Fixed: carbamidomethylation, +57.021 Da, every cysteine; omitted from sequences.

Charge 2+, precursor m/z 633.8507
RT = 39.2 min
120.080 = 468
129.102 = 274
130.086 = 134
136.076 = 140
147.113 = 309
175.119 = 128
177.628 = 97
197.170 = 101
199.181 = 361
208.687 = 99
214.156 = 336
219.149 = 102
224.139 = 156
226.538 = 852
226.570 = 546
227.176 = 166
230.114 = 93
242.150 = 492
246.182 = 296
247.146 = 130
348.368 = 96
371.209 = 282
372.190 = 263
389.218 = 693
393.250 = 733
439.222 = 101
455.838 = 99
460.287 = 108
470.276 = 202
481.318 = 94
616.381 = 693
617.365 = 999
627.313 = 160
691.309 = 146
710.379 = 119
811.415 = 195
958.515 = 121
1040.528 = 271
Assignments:
- 147.11: y1
- 439.22: y3
- 710.38: y6
- 811.42: y7
- 1040.53: y9
- 227.18: b2
- 129.10: y1-18
- 130.09: y1-17
- 199.18: a2
- 136.08: imm(Y)
Proposed sequence: LITQTSIAYEK
Reliability: 99%
Next best: none found
Mods: none | Error: +0.1 ppm | Share of listed intensity explained: 19% | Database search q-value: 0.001

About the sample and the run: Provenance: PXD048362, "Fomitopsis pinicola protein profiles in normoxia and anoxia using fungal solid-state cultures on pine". The analysed material came from Fomitopsis pinicola. Enzyme used for proteolysis: trypsin. Measurements were performed with Orbitrap Exploris 480 as the instrument.